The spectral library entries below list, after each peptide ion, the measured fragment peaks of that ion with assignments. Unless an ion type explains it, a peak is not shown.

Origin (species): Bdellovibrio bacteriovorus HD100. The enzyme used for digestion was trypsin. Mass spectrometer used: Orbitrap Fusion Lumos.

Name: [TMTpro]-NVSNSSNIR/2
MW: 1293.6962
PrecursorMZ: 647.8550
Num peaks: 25
175.119 100 y1
271.177 20 y2-NH3
288.204 19 y2
305.214 16 cleaved tag
385.219 25 y3-NH3
391.263 10 a1
419.257 80 b1
489.279 20 y4
490.331 19 a2
518.326 50 b2
576.310 33 y5
587.346 12 b3-H2O
605.358 37 b3
638.852 50 precursor-H2O^2+
639.342 77 precursor-NH3^2+
673.329 14 y6-NH3
690.351 18 y6
719.403 47 b4
777.386 53 y7
806.435 23 b5
875.453 20 b6-H2O
876.451 68 y8
893.464 25 b6
989.495 11 b7-H2O
1007.505 74 b7
Confidence: 99%